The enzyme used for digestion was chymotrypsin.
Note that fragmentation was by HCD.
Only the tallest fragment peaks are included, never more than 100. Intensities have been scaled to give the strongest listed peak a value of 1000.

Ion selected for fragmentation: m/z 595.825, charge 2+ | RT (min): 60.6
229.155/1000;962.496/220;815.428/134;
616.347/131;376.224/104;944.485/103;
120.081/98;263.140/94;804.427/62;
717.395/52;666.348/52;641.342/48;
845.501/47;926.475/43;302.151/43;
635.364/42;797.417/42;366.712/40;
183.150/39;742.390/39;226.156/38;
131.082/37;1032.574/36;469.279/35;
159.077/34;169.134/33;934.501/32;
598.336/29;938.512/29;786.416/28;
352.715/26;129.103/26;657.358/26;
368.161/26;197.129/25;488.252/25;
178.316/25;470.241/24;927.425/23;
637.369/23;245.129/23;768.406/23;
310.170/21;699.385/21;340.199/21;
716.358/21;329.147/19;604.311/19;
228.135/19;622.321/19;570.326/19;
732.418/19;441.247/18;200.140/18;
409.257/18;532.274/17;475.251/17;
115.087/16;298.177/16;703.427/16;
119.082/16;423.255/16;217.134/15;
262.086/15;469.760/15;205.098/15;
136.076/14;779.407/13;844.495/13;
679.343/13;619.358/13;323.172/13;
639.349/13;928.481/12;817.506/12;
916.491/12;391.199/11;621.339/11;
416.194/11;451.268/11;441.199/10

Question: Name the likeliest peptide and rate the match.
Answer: SASTKGPSVFPL, 99%

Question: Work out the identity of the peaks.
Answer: F immonium at 120.08; a2 at 131.08; b2 at 159.08; FP-CO internal at 217.13; y2 at 229.16; FP internal at 245.13; b4-H2O at 329.15; y3 at 376.22; b5 at 475.25; b6 at 532.27; b8 at 716.36; b9-H2O at 797.42; b9 at 815.43; y8 at 844.50; a10 at 934.50; b10-H2O at 944.49; b10 at 962.50; y10 at 1032.57